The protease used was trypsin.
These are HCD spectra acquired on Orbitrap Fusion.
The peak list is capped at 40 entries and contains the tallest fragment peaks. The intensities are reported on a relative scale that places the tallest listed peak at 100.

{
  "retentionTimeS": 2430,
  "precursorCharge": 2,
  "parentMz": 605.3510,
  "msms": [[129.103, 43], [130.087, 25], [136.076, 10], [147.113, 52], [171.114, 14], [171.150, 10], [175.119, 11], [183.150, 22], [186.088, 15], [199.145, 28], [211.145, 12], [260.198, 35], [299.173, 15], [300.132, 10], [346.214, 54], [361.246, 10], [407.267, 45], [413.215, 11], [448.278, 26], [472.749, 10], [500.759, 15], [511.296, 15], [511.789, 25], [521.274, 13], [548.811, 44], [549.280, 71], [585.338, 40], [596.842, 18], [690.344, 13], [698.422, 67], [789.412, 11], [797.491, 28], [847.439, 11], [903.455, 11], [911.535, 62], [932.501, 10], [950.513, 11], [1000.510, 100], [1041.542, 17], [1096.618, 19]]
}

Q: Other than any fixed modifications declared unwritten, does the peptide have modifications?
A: No modifications to list.

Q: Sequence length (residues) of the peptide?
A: Residue count: 11.

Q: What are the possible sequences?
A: LGQNVLHSTLK
Est. probability: 0.99

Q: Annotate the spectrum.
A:
698.422 → y6
911.535 → y8
147.113 → y1
548.811 → y10(2+)
129.103 → y1-H2O
585.338 → y5
260.198 → y2
797.491 → y7
448.278 → y4
511.789 → y9-NH3(2+)
130.087 → y1-NH3
1096.618 → y10
596.842 → parent-NH3(2+)
511.296 → y9-H2O(2+)
299.173 → b3
186.088 → int GQ
171.114 → b2
950.513 → b9
413.215 → b4
300.132 → int GQN
361.246 → y3
932.501 → b9-H2O

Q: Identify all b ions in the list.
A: b2, b3, b4 and b9.